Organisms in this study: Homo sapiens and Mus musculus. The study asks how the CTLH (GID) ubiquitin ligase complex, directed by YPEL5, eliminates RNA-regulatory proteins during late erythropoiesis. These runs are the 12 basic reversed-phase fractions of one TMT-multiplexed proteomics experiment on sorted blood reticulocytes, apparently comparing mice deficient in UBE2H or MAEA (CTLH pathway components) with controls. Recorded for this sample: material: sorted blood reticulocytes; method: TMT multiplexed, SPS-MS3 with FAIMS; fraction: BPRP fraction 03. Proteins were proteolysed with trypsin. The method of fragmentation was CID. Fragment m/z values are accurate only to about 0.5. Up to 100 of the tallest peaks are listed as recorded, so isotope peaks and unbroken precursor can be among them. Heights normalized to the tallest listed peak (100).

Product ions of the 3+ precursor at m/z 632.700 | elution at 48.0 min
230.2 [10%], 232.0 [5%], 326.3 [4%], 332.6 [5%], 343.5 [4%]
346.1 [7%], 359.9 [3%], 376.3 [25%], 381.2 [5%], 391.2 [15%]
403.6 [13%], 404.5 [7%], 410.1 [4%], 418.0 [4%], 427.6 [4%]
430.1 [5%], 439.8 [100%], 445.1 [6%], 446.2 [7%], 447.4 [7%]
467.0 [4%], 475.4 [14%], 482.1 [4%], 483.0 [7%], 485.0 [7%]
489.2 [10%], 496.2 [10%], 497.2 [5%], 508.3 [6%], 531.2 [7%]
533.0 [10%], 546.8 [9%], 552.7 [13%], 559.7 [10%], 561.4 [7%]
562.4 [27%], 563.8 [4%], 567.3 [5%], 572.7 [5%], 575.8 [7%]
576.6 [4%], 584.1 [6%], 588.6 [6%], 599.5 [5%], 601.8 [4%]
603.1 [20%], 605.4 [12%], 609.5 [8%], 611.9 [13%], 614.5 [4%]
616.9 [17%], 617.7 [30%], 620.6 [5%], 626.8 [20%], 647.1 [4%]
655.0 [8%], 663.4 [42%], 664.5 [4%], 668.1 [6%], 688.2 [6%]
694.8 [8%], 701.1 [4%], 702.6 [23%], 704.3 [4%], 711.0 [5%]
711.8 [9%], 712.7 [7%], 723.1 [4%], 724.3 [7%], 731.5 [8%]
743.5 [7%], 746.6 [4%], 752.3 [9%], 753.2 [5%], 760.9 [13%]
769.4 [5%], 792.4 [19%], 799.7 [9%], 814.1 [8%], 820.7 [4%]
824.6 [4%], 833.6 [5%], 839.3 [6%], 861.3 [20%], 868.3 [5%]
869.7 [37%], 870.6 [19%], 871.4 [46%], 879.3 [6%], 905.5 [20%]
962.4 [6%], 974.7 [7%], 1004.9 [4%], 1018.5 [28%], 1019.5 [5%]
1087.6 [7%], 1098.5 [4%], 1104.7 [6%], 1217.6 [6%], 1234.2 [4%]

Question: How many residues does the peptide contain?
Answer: Its length is 12 residues.

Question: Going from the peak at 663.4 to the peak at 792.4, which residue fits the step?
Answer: The step is 129.0; glutamate (E) has residue mass 129.0 and matches it.

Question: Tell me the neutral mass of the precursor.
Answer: Applying (m/z − 1.00728) × 3 yields 1895.078 Da.

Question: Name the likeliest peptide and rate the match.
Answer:
1. [+229.1629]-YDRVDIIETSVK[+229.1629], probability 99%

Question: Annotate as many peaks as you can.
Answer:
376.3 → y1 +K[+229.1629]
475.4 → y2 +V
562.4 → y3 +S
663.4 → y4 +T
792.4 → y5 +E
905.5 → y6 +I
1018.5 → y7 +I
616.9 → y9++ +VD
694.8 → y10++ +R
508.3 → b2 +[+229.1629]-YD
439.8 → b5++ +RVD
496.2 → b6++ +I
1104.7 → b7 +I
552.7 → b7++
617.7 → b8++ +E
711.8 → b10++ +TS
760.9 → b11++ +V
861.3 → b5-NH3
702.6 → b10-H2O++
626.8 → p-H2O+++
1019.5 → y7 isotope

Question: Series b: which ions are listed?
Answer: b2, b5, b6, b7, b8, b10 and b11.

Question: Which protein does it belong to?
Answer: Elongator complex protein 1 (Elp1, Q7TT37, Mus musculus), residues 1100 to 1111.

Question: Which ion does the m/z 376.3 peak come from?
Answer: At m/z 376.3: y1, corresponding to the last residue (K), charge 1+.